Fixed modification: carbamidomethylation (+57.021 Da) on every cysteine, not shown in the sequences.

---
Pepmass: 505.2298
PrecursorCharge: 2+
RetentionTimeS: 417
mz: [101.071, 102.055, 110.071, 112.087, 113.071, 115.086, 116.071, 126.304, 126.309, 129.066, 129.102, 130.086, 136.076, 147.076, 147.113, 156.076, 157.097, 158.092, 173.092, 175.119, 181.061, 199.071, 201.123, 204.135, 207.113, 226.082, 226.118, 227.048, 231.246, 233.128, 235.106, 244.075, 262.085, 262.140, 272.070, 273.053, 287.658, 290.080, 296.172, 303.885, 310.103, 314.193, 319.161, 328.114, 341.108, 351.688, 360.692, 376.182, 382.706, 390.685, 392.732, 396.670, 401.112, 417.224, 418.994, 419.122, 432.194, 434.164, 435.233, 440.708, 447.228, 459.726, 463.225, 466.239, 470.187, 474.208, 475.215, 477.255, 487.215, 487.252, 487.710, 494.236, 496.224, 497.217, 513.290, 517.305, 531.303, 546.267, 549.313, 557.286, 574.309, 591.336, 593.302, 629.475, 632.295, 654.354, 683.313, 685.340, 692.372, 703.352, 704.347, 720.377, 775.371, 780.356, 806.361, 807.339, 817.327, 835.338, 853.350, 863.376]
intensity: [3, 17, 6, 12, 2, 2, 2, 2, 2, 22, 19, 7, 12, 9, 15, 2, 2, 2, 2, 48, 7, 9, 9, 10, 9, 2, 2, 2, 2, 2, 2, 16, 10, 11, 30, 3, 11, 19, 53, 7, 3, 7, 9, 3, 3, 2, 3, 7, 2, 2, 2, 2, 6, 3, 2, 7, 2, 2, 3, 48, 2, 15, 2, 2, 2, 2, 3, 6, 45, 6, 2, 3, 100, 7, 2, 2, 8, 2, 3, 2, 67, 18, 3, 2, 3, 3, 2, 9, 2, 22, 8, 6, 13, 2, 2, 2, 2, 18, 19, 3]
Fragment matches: y1 (175.119); y4 (591.336); y4^2 (296.172); y5 (720.377); y5^2 (360.692); y6^2 (440.708); b2 (290.080); b3 (419.122); b6 (835.338); y1-NH3 (158.092); y2-NH3 (314.193); y3-NH3 (477.255); y4-NH3 (574.309); y4-NH3^2 (287.658); y5-NH3 (703.352); y5-H2O^2 (351.688); y6-NH3 (863.376); y6-NH3^2 (432.194); b2-H2O (272.070); b3-H2O (401.112); b6-H2O (817.327); a1 (102.055); a2 (262.085); a6 (807.339); precursor-H2O^2 (496.224); internal-PYR (417.224); internal-EPYR (546.267); Imm-R-NH3 (112.087); Imm-Y (136.076)
Ranked matches:
- ECEPYRR, 70%
- something else, 30%
Likely co-fragmented peptide: VEQHVVDGK (2+, m/z 505.77): y1 (147.113); y2 (204.135); y3 (319.161); b4 (494.236); b5 (593.302); y6 (654.354); b6 (692.372)

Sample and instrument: The biological material was derived from Homo sapiens. Sample details: material: right atrium biopsy; clinical group: mitral valve regurgitation; fraction: 6. The proteins underwent trypsin digestion. Mass spectrometer: Q Exactive. Fragmentation method: HCD.